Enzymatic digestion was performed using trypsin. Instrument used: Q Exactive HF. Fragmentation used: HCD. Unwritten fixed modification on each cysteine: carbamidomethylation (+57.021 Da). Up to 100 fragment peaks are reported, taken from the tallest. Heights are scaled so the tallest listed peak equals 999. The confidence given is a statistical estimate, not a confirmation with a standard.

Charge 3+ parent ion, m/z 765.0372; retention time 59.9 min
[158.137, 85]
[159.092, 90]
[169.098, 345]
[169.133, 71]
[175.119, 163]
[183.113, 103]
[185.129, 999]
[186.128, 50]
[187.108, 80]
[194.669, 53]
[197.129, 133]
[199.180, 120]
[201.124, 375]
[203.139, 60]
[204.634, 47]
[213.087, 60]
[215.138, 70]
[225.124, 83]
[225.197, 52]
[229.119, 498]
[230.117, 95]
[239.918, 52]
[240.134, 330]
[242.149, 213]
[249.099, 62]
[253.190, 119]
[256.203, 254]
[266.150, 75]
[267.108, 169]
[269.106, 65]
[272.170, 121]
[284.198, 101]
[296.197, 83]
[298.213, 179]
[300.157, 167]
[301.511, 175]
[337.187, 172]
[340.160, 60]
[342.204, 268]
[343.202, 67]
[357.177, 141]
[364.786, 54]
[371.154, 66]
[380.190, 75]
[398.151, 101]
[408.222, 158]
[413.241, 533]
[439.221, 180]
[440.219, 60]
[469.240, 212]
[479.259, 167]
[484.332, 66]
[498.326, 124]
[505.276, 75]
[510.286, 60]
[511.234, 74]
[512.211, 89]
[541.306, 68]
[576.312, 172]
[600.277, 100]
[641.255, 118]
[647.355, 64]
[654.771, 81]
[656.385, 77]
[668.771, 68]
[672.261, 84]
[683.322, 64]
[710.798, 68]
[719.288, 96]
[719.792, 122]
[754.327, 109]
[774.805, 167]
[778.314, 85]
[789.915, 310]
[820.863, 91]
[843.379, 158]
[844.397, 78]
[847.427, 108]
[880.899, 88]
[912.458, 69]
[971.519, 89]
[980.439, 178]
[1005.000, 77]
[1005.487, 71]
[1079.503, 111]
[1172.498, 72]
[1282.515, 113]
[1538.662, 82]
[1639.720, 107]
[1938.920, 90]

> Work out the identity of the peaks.
159.09 = W immonium; 185.13 = b2; 203.14 = y2; 298.21 = b3; 342.20 = internal LLD; 357.18 = internal DIQ; 380.19 = internal HEL; 398.15 = internal MHE; 413.24 = b4; 469.24 = y4; 511.23 = internal MHEL; 512.21 = internal HGWM; 600.28 = y5; 843.38 = y7; 847.43 = b16(2+); 980.44 = y8; 1079.50 = y9; 1538.66 = y14; 1639.72 = y15

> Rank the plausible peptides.
1. ALLDIQTGTGEDVHGWMHELA (0.99)

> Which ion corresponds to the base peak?
m/z 185.129, ion b2, the first 2 residues (AL), charge 1+.